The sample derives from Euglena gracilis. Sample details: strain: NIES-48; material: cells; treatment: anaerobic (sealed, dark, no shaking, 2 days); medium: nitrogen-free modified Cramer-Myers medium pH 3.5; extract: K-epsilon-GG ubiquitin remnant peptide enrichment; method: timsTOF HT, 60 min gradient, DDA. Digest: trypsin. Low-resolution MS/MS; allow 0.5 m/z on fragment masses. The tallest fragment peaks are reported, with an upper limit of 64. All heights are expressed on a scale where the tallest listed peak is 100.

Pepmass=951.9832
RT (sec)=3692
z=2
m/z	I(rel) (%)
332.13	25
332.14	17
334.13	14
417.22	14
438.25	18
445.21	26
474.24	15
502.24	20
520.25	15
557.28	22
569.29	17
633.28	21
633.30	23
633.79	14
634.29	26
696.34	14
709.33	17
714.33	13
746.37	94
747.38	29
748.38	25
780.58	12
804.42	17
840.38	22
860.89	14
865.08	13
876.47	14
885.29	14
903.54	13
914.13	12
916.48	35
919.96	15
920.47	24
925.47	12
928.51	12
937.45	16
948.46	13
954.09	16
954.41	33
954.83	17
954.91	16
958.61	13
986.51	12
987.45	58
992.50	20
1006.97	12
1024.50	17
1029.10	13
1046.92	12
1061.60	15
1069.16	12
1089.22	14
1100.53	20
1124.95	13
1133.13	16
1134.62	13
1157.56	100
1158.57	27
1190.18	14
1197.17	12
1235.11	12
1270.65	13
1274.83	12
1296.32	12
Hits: {"LAM[Oxidation]LGMLGLFMQ[Deamidated]GFATGK": "80%", "LAMLGM[Oxidation]LGLFMQ[Deamidated]GFATGK": "10%"}
Precursor neutral mass: 1901.952 Da
Fragment ions (first sequence):
m/z 709.33: y7
m/z 840.38: y8 +M
m/z 987.45: y9 +F
m/z 1100.53: y10 +L
m/z 1157.56: y11 +G
m/z 1270.65: y12 +L
m/z 332.13: b3 +LAM[Oxidation]
m/z 445.21: b4 +L
m/z 502.24: b5 +G
m/z 633.30: b6 +M
m/z 746.37: b7 +L
m/z 916.48: b9 +GL
m/z 417.22: a4
m/z 474.24: a5
m/z 747.38: b7 M+1
m/z 1158.57: y11 M+1